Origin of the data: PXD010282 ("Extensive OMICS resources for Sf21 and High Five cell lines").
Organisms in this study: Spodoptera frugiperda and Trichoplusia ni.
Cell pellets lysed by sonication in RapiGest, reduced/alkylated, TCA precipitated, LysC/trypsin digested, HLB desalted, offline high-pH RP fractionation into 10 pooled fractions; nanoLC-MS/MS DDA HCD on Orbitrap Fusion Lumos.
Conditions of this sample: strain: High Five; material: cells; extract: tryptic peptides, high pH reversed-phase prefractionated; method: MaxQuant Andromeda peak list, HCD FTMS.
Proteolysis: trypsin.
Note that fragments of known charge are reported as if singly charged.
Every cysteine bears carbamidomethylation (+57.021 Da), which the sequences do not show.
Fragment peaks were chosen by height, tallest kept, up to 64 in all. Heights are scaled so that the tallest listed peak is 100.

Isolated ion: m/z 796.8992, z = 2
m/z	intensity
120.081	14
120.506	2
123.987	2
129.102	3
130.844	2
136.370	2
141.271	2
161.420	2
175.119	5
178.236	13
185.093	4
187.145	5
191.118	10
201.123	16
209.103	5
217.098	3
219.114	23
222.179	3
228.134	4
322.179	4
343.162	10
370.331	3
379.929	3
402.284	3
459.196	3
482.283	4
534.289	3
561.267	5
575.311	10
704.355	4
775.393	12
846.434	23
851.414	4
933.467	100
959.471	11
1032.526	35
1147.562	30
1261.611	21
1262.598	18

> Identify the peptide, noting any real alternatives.
FALNDVSAAEAEISR, 0.99

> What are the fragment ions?
* 175.119 = y1
* 575.311 = y5
* 704.355 = y6
* 775.393 = y7
* 846.434 = y8
* 933.467 = y9
* 1032.526 = y10
* 1147.562 = y11
* 1261.611 = y12
* 219.114 = b2
* 561.267 = b5
* 191.118 = a2
* 201.123 = internal IS
* 228.134 = internal LN
* 343.162 = internal LND
* 120.081 = imm F

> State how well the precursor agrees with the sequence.
Using the theoretical m/z of 796.8994, one obtains an error of -0.2 ppm.

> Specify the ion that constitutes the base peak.
m/z 933.467, ion y9, the last 9 residues (SAAEAEISR), charge 1+.